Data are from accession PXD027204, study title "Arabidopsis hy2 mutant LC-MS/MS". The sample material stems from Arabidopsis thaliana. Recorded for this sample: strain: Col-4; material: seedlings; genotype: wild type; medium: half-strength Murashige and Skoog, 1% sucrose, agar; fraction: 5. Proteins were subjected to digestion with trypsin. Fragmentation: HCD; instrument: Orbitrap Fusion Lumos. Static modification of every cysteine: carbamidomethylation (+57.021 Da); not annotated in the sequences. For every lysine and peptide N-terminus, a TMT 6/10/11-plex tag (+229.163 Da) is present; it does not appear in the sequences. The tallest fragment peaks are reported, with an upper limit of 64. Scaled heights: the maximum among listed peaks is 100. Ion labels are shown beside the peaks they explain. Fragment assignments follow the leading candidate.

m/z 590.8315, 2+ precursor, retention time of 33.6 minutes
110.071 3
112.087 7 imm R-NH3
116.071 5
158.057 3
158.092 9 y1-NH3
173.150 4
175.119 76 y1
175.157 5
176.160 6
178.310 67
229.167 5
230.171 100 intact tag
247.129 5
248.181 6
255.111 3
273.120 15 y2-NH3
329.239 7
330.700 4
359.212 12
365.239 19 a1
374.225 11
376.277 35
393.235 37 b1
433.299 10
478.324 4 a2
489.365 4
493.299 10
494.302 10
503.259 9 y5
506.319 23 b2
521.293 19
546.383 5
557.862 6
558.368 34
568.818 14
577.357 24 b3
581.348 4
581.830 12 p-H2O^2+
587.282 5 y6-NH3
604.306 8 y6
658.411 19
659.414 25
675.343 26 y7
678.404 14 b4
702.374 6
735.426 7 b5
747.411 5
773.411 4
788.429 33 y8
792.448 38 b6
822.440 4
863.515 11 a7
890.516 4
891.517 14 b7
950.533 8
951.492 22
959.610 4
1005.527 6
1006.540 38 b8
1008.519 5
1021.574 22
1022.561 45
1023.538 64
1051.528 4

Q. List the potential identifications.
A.
1. YLATGGVDR (99%)

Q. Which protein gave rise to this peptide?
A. U3 snoRNP-associated protein-like YAO (YAO, Q9M0V4), residues 236 to 244 (other genes whose proteins hold it: 2).

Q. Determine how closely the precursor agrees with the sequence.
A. A theoretical m/z of 590.8298 puts the error at +2.9 ppm.

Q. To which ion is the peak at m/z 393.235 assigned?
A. m/z 393.235 corresponds to b1, i.e. the first residue (Y), charge 1+.

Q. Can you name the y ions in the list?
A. y1, y5, y6, y7 and y8.